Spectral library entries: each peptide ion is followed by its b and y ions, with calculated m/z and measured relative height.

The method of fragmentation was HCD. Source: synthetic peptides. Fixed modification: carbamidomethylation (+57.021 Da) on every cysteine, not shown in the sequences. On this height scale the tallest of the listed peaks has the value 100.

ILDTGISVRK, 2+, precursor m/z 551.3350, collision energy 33
147.11 4 y1
227.18 18 b2
303.21 3 y2
330.21 2 y6²⁺
342.20 9 b3
380.74 9 y7²⁺
402.28 3 y3
438.25 10 y8²⁺
443.25 2 b4
489.31 20 y4
494.79 14 y9²⁺
500.27 2 b5
602.40 9 y5
659.42 30 y6
760.47 42 y7
875.49 100 y8
988.58 23 y9

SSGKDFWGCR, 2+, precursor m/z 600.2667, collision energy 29
175.07 4 b2
175.12 14 y1
360.19 4 b4
392.17 40 y3
475.21 19 b5
484.72 19 y7²⁺
513.23 48 y8²⁺
556.75 30 y9²⁺
578.25 46 y4
622.28 6 b6
725.32 51 y5
840.35 100 y6
968.44 3 y7

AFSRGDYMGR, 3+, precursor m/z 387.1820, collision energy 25
175.12 3 y1
219.11 3 b2
232.14 6 y2
363.18 6 y3
427.70 1 y7²⁺
471.22 100 y8²⁺
526.24 5 y4
544.75 51 y9²⁺
634.29 2 b6
698.29 3 y6
797.36 2 b7

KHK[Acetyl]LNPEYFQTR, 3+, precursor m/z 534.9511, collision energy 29
175.12 3 y1
266.16 3 b2
276.17 4 y2
332.20 13 b5²⁺
357.68 3 y5²⁺
380.73 16 b6²⁺
404.23 14 y3
436.27 5 b3
445.25 24 b7²⁺
470.73 45 y7²⁺
526.78 6 b8²⁺
549.35 15 b4
551.29 44 y4
663.39 31 b5
714.36 100 y5
843.40 17 y6
889.49 7 b7
940.45 27 y7
1052.55 2 b8

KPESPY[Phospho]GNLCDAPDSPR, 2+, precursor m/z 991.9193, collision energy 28
175.12 9 y1
226.15 36 b2
272.17 44 y2
355.20 22 b3
359.20 61 y3
442.23 39 b4
571.28 34 y5
642.32 100 y6
671.26 4 b11²⁺
757.35 5 y7
771.31 28 y13²⁺
782.31 27 b6
814.82 17 y14²⁺
839.33 27 b7
879.35 14 y15²⁺
917.38 14 y8
927.87 37 y16²⁺
1030.46 4 y9
1066.46 3 b9
1144.51 4 y10
1201.53 5 y11
1341.52 32 b11
1412.56 15 b12
1541.61 39 y13
1624.63 15 b14
1628.64 28 y14
1757.68 5 y15

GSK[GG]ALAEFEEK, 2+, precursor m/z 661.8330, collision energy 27
147.11 7 y1
276.16 13 y2
387.20 38 b3
405.20 7 y3
458.24 24 b4
552.27 25 y4
571.32 21 b5
589.81 55 y9²⁺
633.32 24 y10²⁺
642.36 9 b6
681.31 21 y5
752.35 66 y6
771.40 8 b7
865.43 66 y7
918.47 5 b8
936.47 100 y8
1047.51 7 b9
1176.55 4 b10
1178.61 4 y9